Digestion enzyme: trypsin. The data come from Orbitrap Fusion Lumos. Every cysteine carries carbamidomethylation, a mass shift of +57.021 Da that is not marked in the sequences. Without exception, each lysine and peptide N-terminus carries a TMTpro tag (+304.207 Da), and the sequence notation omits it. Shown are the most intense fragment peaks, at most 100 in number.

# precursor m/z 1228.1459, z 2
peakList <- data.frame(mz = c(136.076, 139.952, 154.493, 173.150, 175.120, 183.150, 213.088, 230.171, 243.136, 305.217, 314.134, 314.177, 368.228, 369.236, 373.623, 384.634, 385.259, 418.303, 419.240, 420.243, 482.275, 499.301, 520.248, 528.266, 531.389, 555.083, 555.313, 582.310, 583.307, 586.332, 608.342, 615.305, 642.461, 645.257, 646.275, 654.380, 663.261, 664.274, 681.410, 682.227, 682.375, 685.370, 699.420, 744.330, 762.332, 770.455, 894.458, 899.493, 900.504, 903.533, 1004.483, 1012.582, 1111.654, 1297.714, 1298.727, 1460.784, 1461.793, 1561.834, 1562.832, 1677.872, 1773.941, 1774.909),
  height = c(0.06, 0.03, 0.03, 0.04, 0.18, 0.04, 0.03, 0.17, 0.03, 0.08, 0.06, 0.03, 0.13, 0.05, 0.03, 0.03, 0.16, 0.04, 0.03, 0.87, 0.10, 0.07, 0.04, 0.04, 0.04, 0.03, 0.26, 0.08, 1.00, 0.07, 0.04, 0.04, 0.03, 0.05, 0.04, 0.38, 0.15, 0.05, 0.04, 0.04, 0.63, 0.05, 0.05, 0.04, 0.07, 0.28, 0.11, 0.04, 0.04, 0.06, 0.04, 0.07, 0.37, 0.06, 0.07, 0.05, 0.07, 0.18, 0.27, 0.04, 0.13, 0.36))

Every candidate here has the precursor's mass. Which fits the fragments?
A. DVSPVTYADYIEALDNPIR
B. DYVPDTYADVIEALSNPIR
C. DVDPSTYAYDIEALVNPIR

Option B: DYVPDTYADVIEALSNPIR. The b and y ions that match come to 4 for A, 16 for B and 4 for C.

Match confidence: almost certain
Assignments: y1 (175.120), y3 (385.259), y4 (499.301), y5 (586.332), y6 (699.420), y7 (770.455), y8 (899.493), y9 (1012.582), y10 (1111.654), y12 (1297.714), y13 (1460.784), y14 (1561.834), b1 (420.243), b2 (583.307), b3 (682.375), b5 (894.458), y3-NH3 (368.228), y4-NH3 (482.275), y6-H2O (681.410), a2 (555.313), a3 (654.380), int PD (213.088), int IE (243.136), int PDT (314.134), int PDTYAD (663.261), Imm-Y (136.076), cleaved tag (305.217), y8 iso1 (900.504), y12 iso1 (1298.727), y13 iso1 (1461.793), y14 iso1 (1562.832)